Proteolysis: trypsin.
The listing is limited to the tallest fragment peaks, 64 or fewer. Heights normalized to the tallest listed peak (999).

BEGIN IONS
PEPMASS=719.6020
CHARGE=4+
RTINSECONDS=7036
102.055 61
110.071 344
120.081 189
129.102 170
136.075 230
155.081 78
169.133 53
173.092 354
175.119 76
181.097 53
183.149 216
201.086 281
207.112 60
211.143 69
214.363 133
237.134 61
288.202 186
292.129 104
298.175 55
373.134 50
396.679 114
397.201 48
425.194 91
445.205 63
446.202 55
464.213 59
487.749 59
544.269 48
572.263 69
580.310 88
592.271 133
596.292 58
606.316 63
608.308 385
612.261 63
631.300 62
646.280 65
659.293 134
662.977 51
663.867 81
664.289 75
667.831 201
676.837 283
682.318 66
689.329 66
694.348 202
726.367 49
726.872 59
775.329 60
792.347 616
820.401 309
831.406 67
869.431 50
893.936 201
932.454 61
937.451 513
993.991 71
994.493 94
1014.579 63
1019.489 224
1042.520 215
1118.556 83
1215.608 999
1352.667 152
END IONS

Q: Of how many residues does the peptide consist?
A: Length: 25 residues.

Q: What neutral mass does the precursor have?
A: 2874.379 Da, from (m/z − 1.00728) × 4.

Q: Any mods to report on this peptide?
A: Nope.

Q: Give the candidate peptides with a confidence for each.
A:
1. AEGENYKPLSFGMVHPVSTHNYELR (near certain, 98%)

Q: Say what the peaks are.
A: 102.055 is immonium E | 110.071 is immonium H | 120.081 is immonium F | 136.075 is immonium Y | 173.092 is a2 | 175.119 is y1 | 183.149 is int(PL-CO) | 201.086 is b2 | 211.143 is int(PL) | 237.134 is int(VH) | 288.202 is y2 | 292.129 is int(SFG) | 298.175 is int(PLS) | 396.679 is b7^2 | 425.194 is int(GMVH) | 445.205 is b8^2 | 580.310 is y4 | 596.292 is y15^3 | 608.308 is y10^2 | 667.831 is y11-H2O^2 | 676.837 is y11^2 | 694.348 is y5 | 726.367 is y12^2 | 726.872 is y12^2+i | 775.329 is b7-NH3 | 792.347 is b7 | 820.401 is y14^2 | 831.406 is y6 | 893.936 is y15^2 | 932.454 is y7 | 937.451 is y16^2 | 993.991 is y17^2 | 994.493 is y17^2+i | 1019.489 is y8 | 1042.520 is y18^2 | 1118.556 is y9 | 1215.608 is y10 | 1352.667 is y11

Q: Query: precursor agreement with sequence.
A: Using the theoretical m/z of 719.6013, one obtains an error of +1.0 ppm.

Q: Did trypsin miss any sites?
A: The peptide contains none.

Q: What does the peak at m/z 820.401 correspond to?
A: m/z 820.401 is assigned as y14^2, that is, the last 14 residues (GMVHPVSTHNYELR), charge 2+.

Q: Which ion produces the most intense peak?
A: The peak at m/z 1215.608 is assigned to y10, which represents the last 10 residues (PVSTHNYELR), charge 1+.